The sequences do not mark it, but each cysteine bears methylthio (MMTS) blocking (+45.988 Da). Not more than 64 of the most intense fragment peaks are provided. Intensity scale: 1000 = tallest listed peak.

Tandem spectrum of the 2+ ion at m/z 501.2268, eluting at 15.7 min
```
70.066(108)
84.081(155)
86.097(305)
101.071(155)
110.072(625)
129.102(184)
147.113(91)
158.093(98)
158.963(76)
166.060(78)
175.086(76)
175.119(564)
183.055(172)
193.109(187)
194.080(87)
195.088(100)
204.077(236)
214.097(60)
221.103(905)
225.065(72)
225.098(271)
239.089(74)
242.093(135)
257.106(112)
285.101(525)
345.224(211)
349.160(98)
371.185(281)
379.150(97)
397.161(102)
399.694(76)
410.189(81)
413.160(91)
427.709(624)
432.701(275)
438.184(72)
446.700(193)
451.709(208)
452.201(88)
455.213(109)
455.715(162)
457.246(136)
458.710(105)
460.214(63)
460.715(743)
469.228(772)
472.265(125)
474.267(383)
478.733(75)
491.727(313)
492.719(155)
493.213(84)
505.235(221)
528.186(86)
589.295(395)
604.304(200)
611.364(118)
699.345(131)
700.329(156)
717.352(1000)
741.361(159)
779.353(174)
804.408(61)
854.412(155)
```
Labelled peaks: y1 175.119, y3 345.224, y4 474.267, y5 589.295, y6 717.352, y7 854.412, y7++ 427.709, b2 285.101, b3 413.160, b4 528.186, y1-NH3 158.093, y6-H2O 699.345, y6-NH3 700.329, b2-CH4SO 221.103, b3-CH4SO 349.160, a2 257.106, parent-CH4SO++ 469.228, parent-NH3++ 492.719, immonium L/I 86.097, immonium Q 101.071, immonium H 110.072
Candidate sequences:
* M[+15.9949]HQDEGLR 99%
Calculated mass: 1000.4396 Da; Share of listed intensity explained: 54%; Backbone bonds with an ion: 6 of 7; From protein: Angiomotin (AMOT, Q4VCS5); Precursor neutral mass: 1000.439 Da

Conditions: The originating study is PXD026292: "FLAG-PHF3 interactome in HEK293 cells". The sample was sourced from Homo sapiens. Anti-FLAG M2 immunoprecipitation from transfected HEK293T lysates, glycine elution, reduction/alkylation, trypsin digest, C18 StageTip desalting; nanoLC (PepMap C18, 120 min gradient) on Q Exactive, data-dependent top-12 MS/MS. Experimental condition: strain: HEK293T; material: cells (anti-FLAG immunoprecipitate); time: 48 h after transfection. Proteins were subjected to digestion with trypsin. For these measurements the instrument was Q Exactive and fragmentation was done by HCD.